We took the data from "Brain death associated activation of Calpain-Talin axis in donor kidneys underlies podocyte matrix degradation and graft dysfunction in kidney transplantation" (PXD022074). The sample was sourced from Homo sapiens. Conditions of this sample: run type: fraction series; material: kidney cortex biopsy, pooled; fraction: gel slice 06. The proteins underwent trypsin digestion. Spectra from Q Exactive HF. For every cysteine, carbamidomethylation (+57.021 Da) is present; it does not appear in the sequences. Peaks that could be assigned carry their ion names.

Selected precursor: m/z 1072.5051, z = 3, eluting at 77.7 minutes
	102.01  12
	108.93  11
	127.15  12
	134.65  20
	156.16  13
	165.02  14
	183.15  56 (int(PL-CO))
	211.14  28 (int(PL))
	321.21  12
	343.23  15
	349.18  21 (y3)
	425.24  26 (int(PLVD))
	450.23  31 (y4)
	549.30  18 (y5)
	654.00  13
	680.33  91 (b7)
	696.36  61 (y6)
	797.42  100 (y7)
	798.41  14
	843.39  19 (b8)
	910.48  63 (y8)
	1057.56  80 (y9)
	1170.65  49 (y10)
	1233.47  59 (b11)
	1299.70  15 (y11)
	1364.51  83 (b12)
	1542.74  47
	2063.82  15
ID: HATGEAIYCDDMPLVDQELFLTFVTSSR
How sure: 0.90
Elemental formula: C141H215N35O47S2; Theoretical neutral mass: 3214.4951 Da; Precursor mass error: -0.5 ppm; Backbone bonds with an ion: 13 of 27; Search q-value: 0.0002; From protein: Aldehyde oxidase (AOX1, Q06278); Location: 592-619; Precursor neutral mass: 3214.493 Da; Residues the ladder does not order: H1-I7, C9-D11, P13-Q17, S26-R28